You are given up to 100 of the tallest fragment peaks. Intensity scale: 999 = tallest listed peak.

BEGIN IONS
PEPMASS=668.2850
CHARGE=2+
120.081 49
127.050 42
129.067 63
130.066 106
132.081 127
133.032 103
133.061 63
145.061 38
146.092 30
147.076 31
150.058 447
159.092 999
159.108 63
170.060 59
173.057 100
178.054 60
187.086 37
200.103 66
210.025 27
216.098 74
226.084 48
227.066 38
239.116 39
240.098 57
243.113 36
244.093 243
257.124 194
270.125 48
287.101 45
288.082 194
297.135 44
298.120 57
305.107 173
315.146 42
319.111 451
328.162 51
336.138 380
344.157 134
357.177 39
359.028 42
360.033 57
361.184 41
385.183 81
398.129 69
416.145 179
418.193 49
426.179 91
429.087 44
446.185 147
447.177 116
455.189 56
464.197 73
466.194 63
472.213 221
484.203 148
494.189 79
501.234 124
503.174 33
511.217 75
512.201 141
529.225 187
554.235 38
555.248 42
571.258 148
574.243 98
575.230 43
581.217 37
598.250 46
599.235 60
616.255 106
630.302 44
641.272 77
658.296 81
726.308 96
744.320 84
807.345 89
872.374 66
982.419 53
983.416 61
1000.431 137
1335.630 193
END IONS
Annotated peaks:
* 150.058 = y1+ +M
* 336.138 = y2+ +W
* 464.197 = y3+ +Q
* 807.345 = y7+
* 173.057 = b2+ +GD
* 288.082 = b3+ +D
* 416.145 = b4+ +Q
* 529.225 = b5+ +L
* 616.255 = b6+ +S
* 744.320 = b8+ +GA
* 872.374 = b9+ +Q
* 1000.431 = b10+ +Q
* 446.185 = y3-H2O+
* 574.243 = y4-H2O+
* 575.230 = y4-NH3+
* 398.129 = b4-H2O+
* 511.217 = b5-H2O+
* 512.201 = b5-NH3+
* 598.250 = b6-H2O+
* 599.235 = b6-NH3+
* 726.308 = b8-H2O+
* 982.419 = b10-H2O+
* 145.061 = a2+
* 501.234 = a5+
* 129.067 = GA internal
* 200.103 = AQ internal
* 216.098 = SGA internal
* 244.093 = DQ internal
* 257.124 = QQ internal
* 315.146 = QW internal
* 328.162 = AQQ internal
* 344.157 = SGAQ internal
* 357.177 = DQL internal
* 385.183 = GAQQ internal
* 159.092 = W immonium
* 983.416 = b10-H2O+ 13C
Possible sequences:
#1 GDDQLSGAQQWM [0.99]
Mods: none
Formula: C55H82N16O21S
Share of listed intensity explained: 59%
Bond coverage: 9 of 11
Taxon: Homo sapiens
Termini: one end was not made by the enzyme
Order taken from the database: G1-D2, G7-A8

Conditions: organism=Homo sapiens. The sample: strain: HEK293T; material: cell lysate immunoprecipitate; genotype: overexpression of tagged ZMYND8, ubiquitin and SPOP. Proteins were proteolysed with trypsin. MS used: LTQ Orbitrap Elite. These are deconvoluted peaks, so an ion of higher charge, the precursor included, can appear at its 1+ m/z.